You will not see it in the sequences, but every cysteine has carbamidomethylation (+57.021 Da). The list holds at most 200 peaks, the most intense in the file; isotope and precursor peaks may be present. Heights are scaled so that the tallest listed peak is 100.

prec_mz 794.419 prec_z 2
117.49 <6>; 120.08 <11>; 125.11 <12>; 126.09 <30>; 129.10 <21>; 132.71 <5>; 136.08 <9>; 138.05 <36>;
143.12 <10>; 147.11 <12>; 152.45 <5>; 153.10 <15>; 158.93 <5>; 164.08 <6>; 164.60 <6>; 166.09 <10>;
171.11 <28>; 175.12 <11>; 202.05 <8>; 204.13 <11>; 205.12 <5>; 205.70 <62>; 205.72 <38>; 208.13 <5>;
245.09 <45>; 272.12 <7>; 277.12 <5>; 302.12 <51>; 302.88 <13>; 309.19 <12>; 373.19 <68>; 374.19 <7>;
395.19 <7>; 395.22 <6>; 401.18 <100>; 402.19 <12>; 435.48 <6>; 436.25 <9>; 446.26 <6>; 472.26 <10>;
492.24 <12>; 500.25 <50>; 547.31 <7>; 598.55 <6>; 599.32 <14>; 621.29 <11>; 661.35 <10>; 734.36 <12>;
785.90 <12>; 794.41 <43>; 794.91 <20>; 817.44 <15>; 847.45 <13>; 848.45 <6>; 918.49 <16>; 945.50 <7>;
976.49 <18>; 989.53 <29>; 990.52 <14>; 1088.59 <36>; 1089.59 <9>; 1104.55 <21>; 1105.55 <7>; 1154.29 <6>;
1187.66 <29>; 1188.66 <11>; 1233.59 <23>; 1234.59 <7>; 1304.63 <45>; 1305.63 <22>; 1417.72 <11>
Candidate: [Acetyl]-KLAEQELIETSER
P(correct): 75%
Next best: K[Acetyl]LAEQELIETSER [10%]
The site of the modification is ambiguous.
Neutral mass: 1586.823 Da
Fragment ions (first sequence): a1 (143.12), b1 (171.11), y1 (175.12), y4 (492.24), b10++ (599.32), y5 (621.29), y6 (734.36), prec-NH3++ (785.90), prec++ (794.41), prec++ M+1 (794.91), y7 (847.45), y7 M+1 (848.45), y8 (976.49), y9 (1104.55), y9 M+1 (1105.55), y10 (1233.59), y10 M+1 (1234.59), y11 (1304.63), y11 M+1 (1305.63), y12 (1417.72)

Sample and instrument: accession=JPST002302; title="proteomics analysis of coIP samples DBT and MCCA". Sample origin: Mus musculus. Sample conditions: genotype: wild type; treatment: anti-DBT antibody pull-down. The digestion used trypsin. MS/MS on Q Exactive, fragmentation by HCD.